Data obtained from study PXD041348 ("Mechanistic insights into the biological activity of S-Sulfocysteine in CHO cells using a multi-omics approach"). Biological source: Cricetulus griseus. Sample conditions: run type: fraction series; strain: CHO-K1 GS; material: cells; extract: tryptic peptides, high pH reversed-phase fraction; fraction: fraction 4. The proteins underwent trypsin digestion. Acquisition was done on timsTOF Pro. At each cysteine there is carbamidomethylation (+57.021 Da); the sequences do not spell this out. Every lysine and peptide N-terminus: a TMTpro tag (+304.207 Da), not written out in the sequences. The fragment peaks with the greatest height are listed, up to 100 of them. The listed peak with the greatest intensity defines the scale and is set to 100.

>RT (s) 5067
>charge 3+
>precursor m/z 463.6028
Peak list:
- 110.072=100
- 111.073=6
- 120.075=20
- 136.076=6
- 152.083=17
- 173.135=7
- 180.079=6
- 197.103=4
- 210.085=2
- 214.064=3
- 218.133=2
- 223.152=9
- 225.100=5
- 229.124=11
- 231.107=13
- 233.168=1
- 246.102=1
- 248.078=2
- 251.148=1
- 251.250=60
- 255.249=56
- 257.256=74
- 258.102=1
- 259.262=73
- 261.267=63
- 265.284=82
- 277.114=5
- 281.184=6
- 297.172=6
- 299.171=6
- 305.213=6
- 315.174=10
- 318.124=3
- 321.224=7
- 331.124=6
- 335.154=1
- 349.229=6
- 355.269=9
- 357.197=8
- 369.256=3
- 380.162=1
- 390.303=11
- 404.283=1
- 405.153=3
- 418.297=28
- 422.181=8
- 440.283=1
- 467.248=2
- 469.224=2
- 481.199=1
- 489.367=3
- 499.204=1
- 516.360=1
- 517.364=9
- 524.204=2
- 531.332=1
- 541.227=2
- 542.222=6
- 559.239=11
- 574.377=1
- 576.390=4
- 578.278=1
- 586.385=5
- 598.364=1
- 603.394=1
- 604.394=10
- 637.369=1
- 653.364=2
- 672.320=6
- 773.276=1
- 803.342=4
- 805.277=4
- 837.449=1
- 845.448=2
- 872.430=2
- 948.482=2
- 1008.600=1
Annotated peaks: y2 (335.154), y3 (422.181), y4 (559.239), y5 (672.320), y7 (872.430), b1 (418.297), b2 (517.364), b3 (604.394), y2-NH3 (318.124), y3-NH3 (405.153), y4-H2O (541.227), b3-H2O (586.385), a1 (390.303), a2 (489.367), Imm-H (110.072), cleaved tag (305.213)
Leading candidate: LVSIIHSCR, probability 0.99
PTMs: only the fixed ones | Chemical formula: C54[13C]7H106N16[15N]2O16S | Theoretical neutral mass: 1387.7930 Da | Mass error: -4.7 ppm | Cleavages seen: 7 of 8 | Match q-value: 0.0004 | Protein's organism: Cricetulus griseus